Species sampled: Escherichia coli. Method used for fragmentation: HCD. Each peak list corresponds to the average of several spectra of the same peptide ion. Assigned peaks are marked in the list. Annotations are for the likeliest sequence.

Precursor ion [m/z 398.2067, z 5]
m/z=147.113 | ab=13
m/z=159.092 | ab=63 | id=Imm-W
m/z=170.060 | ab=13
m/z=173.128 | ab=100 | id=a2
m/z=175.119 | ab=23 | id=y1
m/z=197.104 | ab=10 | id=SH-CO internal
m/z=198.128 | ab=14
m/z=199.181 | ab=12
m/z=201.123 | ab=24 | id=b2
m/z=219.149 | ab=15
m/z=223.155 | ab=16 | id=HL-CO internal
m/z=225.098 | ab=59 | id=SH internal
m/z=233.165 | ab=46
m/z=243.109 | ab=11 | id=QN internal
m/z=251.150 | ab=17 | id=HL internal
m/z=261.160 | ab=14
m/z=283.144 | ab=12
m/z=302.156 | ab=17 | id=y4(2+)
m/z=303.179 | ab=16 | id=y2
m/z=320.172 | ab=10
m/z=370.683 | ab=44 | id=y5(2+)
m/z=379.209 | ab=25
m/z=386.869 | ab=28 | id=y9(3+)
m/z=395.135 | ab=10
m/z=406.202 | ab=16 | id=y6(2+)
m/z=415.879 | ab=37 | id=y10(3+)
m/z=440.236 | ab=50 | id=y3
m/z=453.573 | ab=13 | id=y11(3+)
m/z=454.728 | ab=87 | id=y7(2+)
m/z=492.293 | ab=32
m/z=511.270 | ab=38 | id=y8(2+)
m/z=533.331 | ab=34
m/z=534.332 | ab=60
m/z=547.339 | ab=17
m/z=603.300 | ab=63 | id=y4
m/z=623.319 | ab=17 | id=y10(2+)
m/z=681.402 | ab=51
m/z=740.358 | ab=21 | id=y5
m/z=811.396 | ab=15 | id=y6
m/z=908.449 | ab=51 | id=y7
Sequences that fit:
1. TVQNWLSHLPAHYHQR - secure
Mods: none; Elemental formula: C90H131N29O23; Calculated monoisotopic mass: 1985.9973 Da; Matched intensity: 69%; Bond coverage: 12 of 15; Residues whose order the peaks leave open: T1-V2, Q3-W5